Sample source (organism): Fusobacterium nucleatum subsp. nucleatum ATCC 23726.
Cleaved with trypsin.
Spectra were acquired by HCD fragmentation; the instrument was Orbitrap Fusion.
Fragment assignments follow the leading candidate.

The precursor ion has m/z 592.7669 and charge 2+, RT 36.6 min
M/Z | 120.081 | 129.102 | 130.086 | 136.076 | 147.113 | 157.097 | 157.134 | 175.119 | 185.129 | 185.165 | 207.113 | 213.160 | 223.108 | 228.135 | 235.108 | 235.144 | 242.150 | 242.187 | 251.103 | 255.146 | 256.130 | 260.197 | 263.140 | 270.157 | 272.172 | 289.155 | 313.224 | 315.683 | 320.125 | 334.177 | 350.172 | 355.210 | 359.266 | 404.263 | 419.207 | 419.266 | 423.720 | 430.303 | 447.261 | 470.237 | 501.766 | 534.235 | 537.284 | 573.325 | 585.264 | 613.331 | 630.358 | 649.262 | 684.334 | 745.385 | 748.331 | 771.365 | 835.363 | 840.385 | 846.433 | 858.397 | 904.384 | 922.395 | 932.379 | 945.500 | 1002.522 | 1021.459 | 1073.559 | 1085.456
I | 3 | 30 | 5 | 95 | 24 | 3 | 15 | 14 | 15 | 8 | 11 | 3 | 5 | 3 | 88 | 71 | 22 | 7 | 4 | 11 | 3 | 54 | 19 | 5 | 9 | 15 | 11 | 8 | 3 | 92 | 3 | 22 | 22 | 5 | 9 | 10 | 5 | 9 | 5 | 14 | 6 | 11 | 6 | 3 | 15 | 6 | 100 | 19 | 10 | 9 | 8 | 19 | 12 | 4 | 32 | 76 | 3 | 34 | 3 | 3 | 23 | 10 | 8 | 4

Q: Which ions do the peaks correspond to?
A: 175.119 (y1); 272.172 (y2); 419.207 (y3); 534.235 (y4); 649.262 (y5); 748.331 (y6); 835.363 (y7); 922.395 (y8); 1085.456 (y9); 263.140 (b2); 350.172 (b3); 255.146 (y2-NH3); 355.210 (y3-CH4SO); 470.237 (y4-CH4SO); 585.264 (y5-CH4SO); 684.334 (y6-CH4SO); 771.365 (y7-CH4SO); 858.397 (y8-CH4SO); 904.384 (y8-H2O); 1021.459 (y9-CH4SO); 235.144 (a2); 136.076 (Y immonium)

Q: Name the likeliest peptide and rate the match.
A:
* VYSSVDDM(+15.99)PR: 99%

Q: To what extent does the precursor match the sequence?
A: The m/z calculates to 592.7662, so the error is +1.1 ppm.

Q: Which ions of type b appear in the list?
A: b2 and b3.